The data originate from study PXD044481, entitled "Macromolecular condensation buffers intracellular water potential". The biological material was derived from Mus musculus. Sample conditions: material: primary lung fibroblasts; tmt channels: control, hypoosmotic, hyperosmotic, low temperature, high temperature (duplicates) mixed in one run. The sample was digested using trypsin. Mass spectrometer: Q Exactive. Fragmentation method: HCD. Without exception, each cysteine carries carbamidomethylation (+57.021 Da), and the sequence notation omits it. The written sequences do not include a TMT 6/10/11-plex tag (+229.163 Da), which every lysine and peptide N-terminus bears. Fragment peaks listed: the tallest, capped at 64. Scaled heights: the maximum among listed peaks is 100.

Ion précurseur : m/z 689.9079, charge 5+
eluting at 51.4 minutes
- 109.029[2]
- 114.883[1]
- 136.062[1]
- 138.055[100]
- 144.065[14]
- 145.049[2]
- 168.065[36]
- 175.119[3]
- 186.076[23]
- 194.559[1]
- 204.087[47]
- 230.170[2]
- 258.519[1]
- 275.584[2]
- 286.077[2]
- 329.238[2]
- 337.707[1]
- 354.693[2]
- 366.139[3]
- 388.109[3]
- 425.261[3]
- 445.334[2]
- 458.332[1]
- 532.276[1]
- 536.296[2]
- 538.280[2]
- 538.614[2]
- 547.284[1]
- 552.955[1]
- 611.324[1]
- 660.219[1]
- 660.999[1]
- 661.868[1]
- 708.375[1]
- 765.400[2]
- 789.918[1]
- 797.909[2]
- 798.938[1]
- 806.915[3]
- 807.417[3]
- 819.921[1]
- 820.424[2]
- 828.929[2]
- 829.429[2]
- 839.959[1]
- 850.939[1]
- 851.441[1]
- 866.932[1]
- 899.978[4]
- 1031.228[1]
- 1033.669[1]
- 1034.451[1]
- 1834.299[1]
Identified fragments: nothing assigned
Candidate peptides: no confident match
Precursor neutral mass: 3444.503 Da